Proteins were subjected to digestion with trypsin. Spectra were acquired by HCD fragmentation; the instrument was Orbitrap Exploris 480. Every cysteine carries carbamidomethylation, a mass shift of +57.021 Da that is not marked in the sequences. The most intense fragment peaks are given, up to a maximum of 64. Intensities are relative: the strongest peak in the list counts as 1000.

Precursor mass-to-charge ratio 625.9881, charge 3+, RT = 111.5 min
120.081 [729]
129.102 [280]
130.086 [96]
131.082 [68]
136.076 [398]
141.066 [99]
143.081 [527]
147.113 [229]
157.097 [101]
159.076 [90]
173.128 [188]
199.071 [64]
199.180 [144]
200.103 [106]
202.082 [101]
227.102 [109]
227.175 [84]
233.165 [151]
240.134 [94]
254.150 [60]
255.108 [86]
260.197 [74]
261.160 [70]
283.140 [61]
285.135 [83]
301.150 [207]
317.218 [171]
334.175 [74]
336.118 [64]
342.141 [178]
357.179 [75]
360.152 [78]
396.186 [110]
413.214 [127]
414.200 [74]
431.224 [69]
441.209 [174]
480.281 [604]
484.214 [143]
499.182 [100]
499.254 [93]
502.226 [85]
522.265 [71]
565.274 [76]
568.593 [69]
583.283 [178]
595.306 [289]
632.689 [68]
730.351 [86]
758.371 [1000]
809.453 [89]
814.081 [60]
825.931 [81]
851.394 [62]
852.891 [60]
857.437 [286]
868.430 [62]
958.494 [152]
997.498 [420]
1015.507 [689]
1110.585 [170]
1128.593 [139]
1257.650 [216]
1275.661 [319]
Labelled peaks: 147.113 y1+ +K; 260.197 y2+ +I; 317.218 y3+ +G; 480.281 y4+ +Y; 595.306 y5+ +D; 758.371 y6+ +Y; 857.437 y7+ +V; 958.494 y8+ +T; 1015.507 y9+ +G; 1128.593 y10+ +L; 1275.661 y11+ +F; 143.081 b1+ +(carb)-V; 200.103 b2+ +G; 301.150 b3+ +T; 502.226 b5+ +NS; 129.102 y1-H2O+; 130.086 y1-NH3+; 997.498 y9-H2O+; 499.254 y9-H2O++; 1110.585 y10-H2O+; 1257.650 y11-H2O+; 283.140 b3-H2O+; 484.214 b5-H2O+; 583.283 b6-H2O+; 730.351 b7-H2O+; 131.082 internal-GT-CO; 141.066 internal-GT-H2O; 159.076 internal-GT; 202.082 internal-NS; 233.165 internal-FL-CO; 261.160 internal-FL; 334.175 internal-SVF; 336.118 internal-DYG; 360.152 internal-GTNS; 499.182 internal-YDYG; 120.081 imm(F); 136.076 imm(Y)
Peptide candidates:
- (carb)-VGTNSVFLGTVYDYGIK	80%
Precursor neutral mass: 1874.942 Da